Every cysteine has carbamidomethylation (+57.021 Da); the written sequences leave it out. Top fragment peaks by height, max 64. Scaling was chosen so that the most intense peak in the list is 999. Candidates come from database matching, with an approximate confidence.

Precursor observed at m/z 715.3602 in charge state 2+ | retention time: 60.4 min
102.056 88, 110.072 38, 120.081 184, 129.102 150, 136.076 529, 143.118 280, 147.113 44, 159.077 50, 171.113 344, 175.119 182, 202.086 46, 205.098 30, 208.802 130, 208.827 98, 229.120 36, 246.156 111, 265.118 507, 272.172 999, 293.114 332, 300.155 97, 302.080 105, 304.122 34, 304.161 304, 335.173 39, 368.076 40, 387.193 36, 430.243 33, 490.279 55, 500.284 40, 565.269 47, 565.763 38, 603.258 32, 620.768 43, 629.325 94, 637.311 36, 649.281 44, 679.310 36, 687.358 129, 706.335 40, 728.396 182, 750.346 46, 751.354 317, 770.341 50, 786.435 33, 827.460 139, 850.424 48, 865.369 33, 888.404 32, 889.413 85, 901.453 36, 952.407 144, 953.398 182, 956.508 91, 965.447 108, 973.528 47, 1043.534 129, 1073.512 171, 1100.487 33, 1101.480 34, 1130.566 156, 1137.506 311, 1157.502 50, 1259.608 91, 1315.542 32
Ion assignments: 175.119: y1+, 272.172: y2+, 500.284: y4+, 629.325: y5+, 728.396: y6+, 827.460: y7+, 956.508: y8+, 1130.566: y10+, 1259.608: y11+, 171.113: b2+, 300.155: b3+, 387.193: b4+, 603.258: b6+, 1043.534: b10+, 143.118: a2+, 102.056: immonium E
First choice: AVESSEVVEIDPR (confidence 0.99)
Chemical formula: C60H100N16O24 | Precursor mass error: -2.6 ppm | Matched intensity: 37% | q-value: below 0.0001 | Precursor neutral mass: 1428.706 Da
Likely also present: YEGDDVNM(+15.99)MLAR, charge 2, m/z 715.31; its peaks: 246.156: y2+, 293.114: b2+, 490.279: y4+, 637.311: y5+, 751.354: y6+, 850.424: y7+, 1137.506: y10+

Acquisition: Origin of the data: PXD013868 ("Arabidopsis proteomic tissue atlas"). Organism(s): Arabidopsis thaliana. Sample details: strain: Columbia-0; genotype: wild type. The digest was prepared with trypsin. Fragmentation: HCD; instrument: Q Exactive HF.